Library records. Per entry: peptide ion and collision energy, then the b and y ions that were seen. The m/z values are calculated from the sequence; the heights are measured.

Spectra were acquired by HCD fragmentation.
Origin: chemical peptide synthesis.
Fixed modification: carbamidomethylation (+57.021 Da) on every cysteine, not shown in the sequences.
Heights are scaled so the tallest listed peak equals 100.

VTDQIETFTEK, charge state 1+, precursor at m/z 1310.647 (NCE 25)
201.123 (3) b2
377.203 (11) y3
444.209 (20) b4
524.271 (51) y4
557.293 (23) b5
625.319 (100) y5
686.336 (22) b6
754.362 (67) y6
787.383 (26) b7
867.446 (20) y7
934.452 (37) b8
995.504 (48) y8
1035.499 (16) b9
1110.531 (16) y9
1164.542 (19) b10
1211.579 (5) y10

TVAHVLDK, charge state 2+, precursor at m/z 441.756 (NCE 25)
147.113 (11) y1
201.123 (39) b2
262.140 (6) y2
272.160 (4) b3
306.179 (5) y5(2+)
341.698 (33) y6(2+)
375.224 (7) y3
391.232 (13) y7(2+)
409.219 (5) b4
474.292 (10) y4
508.288 (6) b5
611.351 (17) y5
621.372 (3) b6
682.388 (100) y6
736.399 (10) b7
781.457 (3) y7

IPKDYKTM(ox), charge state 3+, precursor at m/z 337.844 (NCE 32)
166.053 (30) y1
267.101 (59) y2
395.196 (45) y3
401.194 (32) y6(2+)
449.721 (36) y7(2+)
558.259 (51) y4
673.286 (100) y5
801.381 (55) y6

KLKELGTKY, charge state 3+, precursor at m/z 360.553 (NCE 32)
182.081 (79) y1
242.186 (50) b2
310.176 (100) y2
411.224 (29) y3
419.737 (21) y7(2+)
468.245 (93) y4
476.279 (14) y8(2+)
581.329 (29) y5
710.372 (36) y6
770.477 (14) b7
838.467 (14) y7

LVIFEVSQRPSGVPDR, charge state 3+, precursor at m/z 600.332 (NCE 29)
175.119 (7) y1
213.160 (29) b2
326.244 (5) b3
387.199 (1) y3
442.241 (2) y8(2+)
506.270 (3) y9(2+)
549.786 (16) y10(2+)
599.320 (24) y11(2+)
663.842 (43) y12(2+)
727.373 (4) y7
737.376 (86) y13(2+)
793.918 (100) y14(2+)
843.452 (7) y15(2+)

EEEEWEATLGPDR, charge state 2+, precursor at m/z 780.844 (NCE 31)
175.119 (24) y1
259.092 (55) b2
290.146 (1) y2
387.199 (15) y3
388.135 (16) b3
444.220 (83) y4
517.178 (9) b4
557.304 (34) y5
658.352 (54) y6
703.257 (6) b5
729.389 (95) y7
832.300 (4) b6
858.432 (100) y8
903.337 (2) b7
1044.511 (86) y9
1173.553 (31) y10
1302.596 (22) y11